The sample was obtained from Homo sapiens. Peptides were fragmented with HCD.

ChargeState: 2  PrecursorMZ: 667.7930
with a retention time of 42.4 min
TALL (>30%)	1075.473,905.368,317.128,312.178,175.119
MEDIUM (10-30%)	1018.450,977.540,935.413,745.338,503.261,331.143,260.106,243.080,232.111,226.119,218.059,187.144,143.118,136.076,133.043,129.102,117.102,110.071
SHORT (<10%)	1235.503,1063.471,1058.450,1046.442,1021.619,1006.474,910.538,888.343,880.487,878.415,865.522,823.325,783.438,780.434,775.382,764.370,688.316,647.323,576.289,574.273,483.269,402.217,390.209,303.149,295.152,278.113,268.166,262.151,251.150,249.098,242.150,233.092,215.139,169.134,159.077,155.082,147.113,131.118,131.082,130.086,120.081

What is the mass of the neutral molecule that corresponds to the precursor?
The value is 1333.571 Da, the product of (m/z − 1.00728) and 2.

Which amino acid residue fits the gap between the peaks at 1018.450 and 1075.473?
That is a gap of 57.023, so it matches glycine (G) (residue mass 57.021).

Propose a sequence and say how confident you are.
VC(cam)GLC(cam)GNFDHR 99%

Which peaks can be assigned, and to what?
imm. H (110.071) | imm. F (120.081) | imm. C(cam) (133.043) | y1 (175.119) | C(cam)G internal (218.059) | a2 (232.111) | b2 (260.106) | y2-17 (295.152) | y2 (312.178) | b3 (317.128) | C(cam)GL internal (331.143) | y4 (574.273) | y5 (688.316) | y6 (745.338) | y7-17 (888.343) | y7 (905.368) | y8 (1018.450) | y9-17 (1058.450) | y9 (1075.473) | y10 (1235.503)

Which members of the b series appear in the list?
b2 and b3.

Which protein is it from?
Mucin-2 (MUC2, Q02817), residues 988 to 998.